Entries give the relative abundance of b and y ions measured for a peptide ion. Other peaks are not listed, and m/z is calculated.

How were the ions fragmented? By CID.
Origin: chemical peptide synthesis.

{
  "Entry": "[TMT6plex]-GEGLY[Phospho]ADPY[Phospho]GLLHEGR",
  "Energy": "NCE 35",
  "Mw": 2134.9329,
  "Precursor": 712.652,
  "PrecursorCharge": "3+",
  "Mz": [232.140,249.625,306.167,361.183,391.219,416.234,473.256,498.242,512.734,561.261,586.340,611.326,618.774,654.293,724.410,775.807,781.432,829.369,832.349,860.860,888.386,900.407,952.907,981.418,1015.434,1024.461,1121.514,1355.516,1412.537],
  "y": [3.0,1.0,1.0,4.0,3.0,3.0,4.0,11.0,5.0,100.0,7.0,8.0,9.0,4.0,2.0,2.0,7.0,5.0,2.0,1.0,4.0,8.0,7.0,3.0,64.0,2.0,5.0,1.0,1.0],
  "label": ["y2","y4(2+)","y5(2+)","y3","y7(2+)","b2","b3","y4","y8(2+)","y9(2+)","b4","y5","y10(2+)","y11(2+)","y6","y12(2+)","y7","b5","y13(2+)","y14(2+)","b13(2+)","b6","b14(2+)","b15(2+)","b7","y8","y9","b9","b10"]
}

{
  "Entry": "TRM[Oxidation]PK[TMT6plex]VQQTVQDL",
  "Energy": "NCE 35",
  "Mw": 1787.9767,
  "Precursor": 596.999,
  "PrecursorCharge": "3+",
  "Mz": [247.129,258.156,375.187,405.191,430.255,474.256,479.789,543.818,575.304,607.847,658.371,692.904,703.362,707.906,766.421,771.935,829.448,831.421],
  "y": [8.0,2.0,9.0,6.0,7.0,3.0,19.0,36.0,15.0,18.0,20.0,13.0,6.0,100.0,7.0,93.0,23.0,5.0],
  "label": ["y2","b2","y3","b3","b5(2+)","y4","b6(2+)","b7(2+)","y5","b8(2+)","b9(2+)","y10(2+)","y6","b10(2+)","y11(2+)","b11(2+)","b12(2+)","y7"]
}

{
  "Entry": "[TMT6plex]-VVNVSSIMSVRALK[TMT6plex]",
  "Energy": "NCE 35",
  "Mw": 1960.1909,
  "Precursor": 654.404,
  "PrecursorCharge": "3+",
  "Mz": [329.239,358.753,376.276,408.287,428.307,451.803,489.360,517.323,542.350,560.397,617.381,641.418,660.897,701.408,710.431,716.498,728.450,736.926,767.453,793.469,815.566,816.987,902.598,928.567,1033.639,1059.607,1146.723,1320.787],
  "y": [10.0,2.0,18.0,2.0,5.0,3.0,11.0,3.0,9.0,16.0,7.0,7.0,3.0,7.0,7.0,3.0,5.0,6.0,19.0,13.0,8.0,31.0,100.0,4.0,2.0,2.0,2.0,2.0],
  "label": ["b1","y4(2+)","y1","y5(2+)","b2","y6(2+)","y2","y7(2+)","b3","y3","y9(2+)","b4","y10(2+)","b11(2+)","y11(2+)","y4","b5","b12(2+)","y12(2+)","b13(2+)","y5","y13(2+)","y6","b7","y7","b8","y8","y10"]
}

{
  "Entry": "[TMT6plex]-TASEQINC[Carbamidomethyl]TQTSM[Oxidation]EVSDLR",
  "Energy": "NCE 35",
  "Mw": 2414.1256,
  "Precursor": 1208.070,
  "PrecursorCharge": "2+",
  "Mz": [618.330,746.388,859.472,973.515,1133.546,1282.594,1362.652,1442.625,1463.700,1550.732,1556.668],
  "y": [50.0,100.0,100.0,50.0,100.0,25.0,50.0,25.0,25.0,25.0,50.0],
  "label": ["b4","b5","b6","b7","b8","y11","b10","y12","b11","b12","y13"]
}

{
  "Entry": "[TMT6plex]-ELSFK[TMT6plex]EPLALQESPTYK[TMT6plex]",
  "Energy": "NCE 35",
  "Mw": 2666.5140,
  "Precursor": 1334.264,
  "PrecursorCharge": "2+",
  "Mz": [376.276,472.297,539.339,559.329,640.387,689.893,701.921,706.397,737.440,738.419,802.940,824.472,858.011,922.532,953.514,981.569,1014.575,1055.103,1063.655,1065.098,1081.573,1098.620,1146.630,1155.161,1192.698,1194.657,1265.694,1289.751,1378.778,1402.835,1473.872,1475.831,1586.956,1604.873,1715.014,1844.057,1931.089,1962.131],
  "y": [8.1,4.8,9.7,4.8,6.5,3.2,4.8,3.2,46.8,12.9,4.8,38.7,4.8,9.7,11.3,11.3,4.8,6.5,40.3,27.4,22.6,9.7,19.4,43.6,87.1,35.5,38.7,100.0,6.5,27.4,17.7,77.4,37.1,9.7,12.9,45.2,27.4,8.1],
  "label": ["y1","b2","y2","b3","y3","y10(2+)","b8(2+)","b4","y4","y11(2+)","y12(2+)","y5","b11(2+)","b12(2+)","y6","y13(2+)","b14(2+)","y14(2+)","b5","b15(2+)","y7","y15(2+)","b16(2+)","y16(2+)","b6","y8","y9","b7","y10","b8","b9","y11","b10","y12","b11","b12","b13","y13"]
}

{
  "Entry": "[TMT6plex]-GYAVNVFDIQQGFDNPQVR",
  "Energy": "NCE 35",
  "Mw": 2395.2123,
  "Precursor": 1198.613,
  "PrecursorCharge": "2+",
  "Mz": [450.255,499.299,521.292,613.342,620.361,728.369,734.403,833.472,875.437,932.458,980.540,1060.517,1095.567,1188.576,1208.651,1301.660,1336.710,1416.687,1464.768,1521.790,1563.755,1662.823,1668.858,1776.866,1783.885,1875.935,1897.928,1946.972],
  "y": [14.0,16.0,22.0,87.0,25.0,6.0,41.0,32.0,5.0,20.0,20.0,9.0,100.0,2.0,13.0,77.0,15.0,22.0,14.0,4.0,36.0,11.0,5.0,27.0,68.0,12.0,14.0,9.0],
  "label": ["b2","y4","b3","y5","b4","y6","b5","b6","y7","y8","b7","y9","b8","y10","b9","y11","b10","y12","b11","b12","y13","y14","b13","y15","b14","y16","b15","y17"]
}

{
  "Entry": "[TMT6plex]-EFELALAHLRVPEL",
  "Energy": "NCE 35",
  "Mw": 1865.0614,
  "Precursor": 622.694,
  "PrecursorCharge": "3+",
  "Mz": [358.197,359.213,432.259,457.266,467.777,506.281,524.319,559.838,570.816,616.380,627.358,635.324,705.409,726.451,748.408,754.943,803.469,819.445,863.510,867.991,932.529,934.547,1003.566,1047.631,1118.668],
  "y": [18.0,5.0,43.0,7.0,9.0,4.0,9.0,6.0,18.0,2.0,1.0,19.0,61.0,49.0,26.0,100.0,4.0,62.0,51.0,35.0,19.0,25.0,37.0,6.0,2.0],
  "label": ["y3","b1","y7(2+)","y4","y8(2+)","b2","y9(2+)","y10(2+)","b8(2+)","y11(2+)","b9(2+)","b3","b10(2+)","y6","b4","b11(2+)","b12(2+)","b5","y7","b13(2+)","b6","y8","b7","y9","y10"]
}

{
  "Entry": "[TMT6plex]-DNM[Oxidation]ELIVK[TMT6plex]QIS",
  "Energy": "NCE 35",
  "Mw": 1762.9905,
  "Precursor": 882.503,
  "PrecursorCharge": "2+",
  "Mz": [345.197,459.240,515.347,606.275,704.450,709.410,735.318,773.439,803.519,829.981,848.402,916.603,961.486,1029.687,1060.555,1158.729,1305.765,1417.812,1419.808,1545.871],
  "y": [19.0,9.5,1.2,2.4,38.1,32.2,14.3,100.0,42.8,100.0,13.1,20.2,20.2,25.0,20.2,11.9,2.4,2.4,10.7,7.1],
  "label": ["b1","b2","y7(2+)","b3","y4","b8(2+)","b4","b9(2+)","y5","b10(2+)","b5","y6","b6","y7","b7","y8","y9","b8","y10","b9"]
}

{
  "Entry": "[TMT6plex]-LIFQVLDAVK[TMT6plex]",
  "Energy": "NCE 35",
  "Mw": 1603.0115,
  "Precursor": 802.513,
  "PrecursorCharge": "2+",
  "Mz": [343.254,376.276,456.338,475.344,546.381,603.407,661.408,731.465,774.492,830.534,873.561,943.618,1001.619,1058.645,1129.682,1148.688,1228.750,1261.772],
  "y": [37.0,42.0,44.0,17.0,100.0,28.0,36.0,53.0,59.0,44.0,29.0,28.0,19.0,85.0,18.0,56.0,23.0,31.0],
  "label": ["b1","y1","b2","y2","y3","b3","y4","b4","y5","b5","y6","b6","y7","b7","b8","y8","b9","y9"]
}

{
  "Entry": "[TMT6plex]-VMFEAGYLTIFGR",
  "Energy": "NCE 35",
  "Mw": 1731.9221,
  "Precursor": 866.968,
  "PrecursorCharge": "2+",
  "Mz": [329.239,379.209,460.279,492.293,563.798,593.341,607.348,637.332,702.853,706.425,736.390,807.427,926.509,997.547,1027.512,1126.589,1140.596,1241.644,1273.658,1354.728,1404.698,1501.796,1558.818],
  "y": [37.0,6.0,36.0,7.0,2.0,15.0,30.0,2.0,8.0,14.0,70.0,52.0,43.0,87.0,41.0,45.0,24.0,18.0,56.0,2.0,100.0,6.0,9.0],
  "label": ["b1","y3","b2","y4","y10(2+)","y5","b3","y11(2+)","y12(2+)","y6","b4","b5","y8","y9","b7","y10","b8","b9","y11","b10","y12","b11","b12"]
}

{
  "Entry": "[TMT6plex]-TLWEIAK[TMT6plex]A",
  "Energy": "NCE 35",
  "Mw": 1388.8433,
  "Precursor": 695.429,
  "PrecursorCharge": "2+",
  "Mz": [331.218,444.302,447.313,518.350,530.324,630.381,631.434,650.905,759.424,760.477,872.508,943.545,946.556,1059.640],
  "y": [21.0,31.0,19.0,30.0,2.0,25.0,46.0,100.0,42.0,48.0,21.0,12.0,45.0,21.0],
  "label": ["b1","b2","y2","y3","y7(2+)","b3","y4","b7(2+)","b4","y5","b5","b6","y6","y7"]
}

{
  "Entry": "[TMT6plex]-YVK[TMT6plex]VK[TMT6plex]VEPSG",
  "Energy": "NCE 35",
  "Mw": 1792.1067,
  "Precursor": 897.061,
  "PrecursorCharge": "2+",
  "Mz": [393.234,492.302,651.413,653.447,700.948,702.981,767.502,816.029,845.493,849.560,859.545,944.561,948.628,1301.819,1305.886,1400.888,1404.955,1533.997],
  "y": [3.0,2.0,2.0,22.0,4.0,22.0,100.0,4.0,10.0,7.0,11.0,5.0,5.0,4.0,1.0,3.0,2.0,3.0],
  "label": ["b1","b2","y8(2+)","b5(2+)","y9(2+)","b6(2+)","b7(2+)","b8(2+)","y6","b3","b9(2+)","y7","b4","y8","b5","y9","b6","b7"]
}